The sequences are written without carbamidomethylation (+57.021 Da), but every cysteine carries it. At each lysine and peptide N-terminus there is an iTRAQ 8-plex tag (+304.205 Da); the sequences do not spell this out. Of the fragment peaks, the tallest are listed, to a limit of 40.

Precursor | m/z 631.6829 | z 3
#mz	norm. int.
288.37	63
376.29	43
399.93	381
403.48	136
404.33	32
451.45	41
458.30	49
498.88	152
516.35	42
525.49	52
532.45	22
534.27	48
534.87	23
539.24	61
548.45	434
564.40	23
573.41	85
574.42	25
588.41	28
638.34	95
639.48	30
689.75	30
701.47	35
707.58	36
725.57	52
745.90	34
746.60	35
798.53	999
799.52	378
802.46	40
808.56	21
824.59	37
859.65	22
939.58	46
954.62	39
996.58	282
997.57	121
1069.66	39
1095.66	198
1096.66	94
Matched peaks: y3 +LDR at 403.48 | y4 +I at 516.35 | y5 +G at 573.41 | y6 +Q at 701.47 | y7 +P at 798.53 | y7 2+ at 399.93 | y9 +GV at 954.62 | y10 +D at 1069.66 | b1 +A at 376.29 | b3 +YV at 638.34 | b4 +S at 725.57 | b5 +V at 824.59 | b6 +D at 939.58 | b7 +G at 996.58 | b7 2+ at 498.88 | b8 +V at 1095.66 | b8 2+ at 548.45 | b12 2+ at 745.90 | b13 2+ +L at 802.46 | y3 13C at 404.33 | y5 13C at 574.42 | b3 13C at 639.48 | y7 13C at 799.52 | b7 13C at 997.57 | b8 13C at 1096.66
Assignment: AYVSVDGVPQGILDR - 0.99
Mass error: -2.2 ppm
Matched intensity: 87%
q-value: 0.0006
From protein: Beta-galactosidase (Glb1, A6I3N5)
Protein positions: 445-459
Precursor neutral mass: 1892.027 Da
Stretches of unproven order: Y2-V3, D14-R15

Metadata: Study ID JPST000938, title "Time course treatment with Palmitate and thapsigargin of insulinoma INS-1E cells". The origin of the sample is Rattus rattus. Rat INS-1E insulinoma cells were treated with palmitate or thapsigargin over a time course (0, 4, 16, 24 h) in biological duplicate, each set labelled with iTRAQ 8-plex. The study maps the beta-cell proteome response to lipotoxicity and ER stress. Sample details: material: INS-1E insulinoma cells; strain: INS-1E. Proteolysis: trypsin. The instrument was LTQ Orbitrap Velos, and the fragmentation method was CID. Low-resolution MS/MS; allow 0.5 m/z on fragment masses.